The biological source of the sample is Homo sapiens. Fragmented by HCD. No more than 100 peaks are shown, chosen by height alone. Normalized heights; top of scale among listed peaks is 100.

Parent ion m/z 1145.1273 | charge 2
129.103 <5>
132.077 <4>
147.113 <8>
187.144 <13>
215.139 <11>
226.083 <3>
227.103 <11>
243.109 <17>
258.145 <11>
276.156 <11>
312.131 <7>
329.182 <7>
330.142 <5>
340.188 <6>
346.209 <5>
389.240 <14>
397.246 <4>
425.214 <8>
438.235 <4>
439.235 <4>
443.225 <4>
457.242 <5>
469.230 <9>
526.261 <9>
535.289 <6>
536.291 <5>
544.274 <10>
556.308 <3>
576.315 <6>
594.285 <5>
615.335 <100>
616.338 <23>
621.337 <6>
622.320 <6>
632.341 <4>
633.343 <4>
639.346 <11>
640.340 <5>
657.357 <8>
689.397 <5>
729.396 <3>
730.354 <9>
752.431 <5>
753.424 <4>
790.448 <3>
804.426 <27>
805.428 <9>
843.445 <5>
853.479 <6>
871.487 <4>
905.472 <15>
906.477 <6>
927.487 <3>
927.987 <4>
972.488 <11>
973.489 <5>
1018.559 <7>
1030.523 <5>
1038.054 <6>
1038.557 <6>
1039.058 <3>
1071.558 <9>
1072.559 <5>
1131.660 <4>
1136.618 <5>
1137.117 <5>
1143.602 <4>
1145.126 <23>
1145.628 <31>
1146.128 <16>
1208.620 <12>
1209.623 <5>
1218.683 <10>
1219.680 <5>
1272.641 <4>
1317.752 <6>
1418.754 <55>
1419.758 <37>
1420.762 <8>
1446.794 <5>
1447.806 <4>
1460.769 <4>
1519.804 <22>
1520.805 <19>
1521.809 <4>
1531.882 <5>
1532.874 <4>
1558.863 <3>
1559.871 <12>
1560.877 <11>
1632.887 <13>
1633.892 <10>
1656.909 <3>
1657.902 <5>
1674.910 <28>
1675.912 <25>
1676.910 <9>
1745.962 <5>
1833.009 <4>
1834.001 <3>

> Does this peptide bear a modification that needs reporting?
Yes. What should be reported: deamidation on Q19.

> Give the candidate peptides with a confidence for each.
TINQSLLTPLHVEIDPEIQ(deam)K (0.99)

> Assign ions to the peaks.
147.113 [y1]; 276.156 [y2]; 389.240 [y3]; 615.335 [y5]; 730.354 [y6]; 843.445 [y7]; 972.488 [y8]; 1071.558 [y9]; 1208.620 [y10]; 1418.754 [y12]; 1519.804 [y13]; 1632.887 [y14]; 1745.962 [y15]; 1833.009 [y16]; 1038.054 [y18++]; 215.139 [b2]; 329.182 [b3]; 457.242 [b4]; 544.274 [b5]; 657.357 [b6]; 871.487 [b8]; 1218.683 [b11]; 1317.752 [b12]; 1446.794 [b13]; 1559.871 [b14]; 1674.910 [b15]; 129.103 [y1-H2O]; 258.145 [y2-H2O]; 439.235 [b4-H2O]; 526.261 [b5-H2O]; 639.346 [b6-H2O]; 752.431 [b7-H2O]; 853.479 [b8-H2O]; 1656.909 [b15-H2O]; 187.144 [a2]; 1531.882 [a14]; 1136.618 [p-NH3++]; 1145.126 [p++]; 227.103 [PE internal]; 243.109 [NQ internal]; 312.131 [NQS-H2O internal]; 330.142 [NQS internal]; 340.188 [PEI internal]; 443.225 [INQS internal]; 469.230 [PEIQ(deam) internal]; 576.315 [PLHVE internal]; 689.397 [PLHVEI internal]; 616.338 [y5 iso1]; 973.489 [y8 iso1]; 1038.557 [y18++ iso1]; 1039.058 [y18++ iso2]; 1072.559 [y9 iso1]; 1137.117 [p-NH3++ iso1]; 1145.628 [p++ iso1]; 1146.128 [p++ iso2]; 1209.623 [y10 iso1]; 1219.680 [b11 iso1]; 1419.758 [y12 iso1]; 1420.762 [y12 iso2]; 1447.806 [b13 iso1]; 1520.805 [y13 iso1]; 1521.809 [y13 iso2]; 1532.874 [a14 iso1]; 1560.877 [b14 iso1]; 1633.892 [y14 iso1]; 1657.902 [b15-H2O iso1]; 1675.912 [b15 iso1]; 1676.910 [b15 iso2]; 1834.001 [y16 iso1]

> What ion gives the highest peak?
m/z: 615.335 | Ion: y5 | Description: the last 5 residues (PEIQK), charge 1+

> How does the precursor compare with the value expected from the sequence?
The computed m/z is 1145.1205; the error is therefore +6.0 ppm.

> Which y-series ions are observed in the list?
y1, y2, y3, y5, y6, y7, y8, y9, y10, y12, y13, y14, y15, y16 and y18.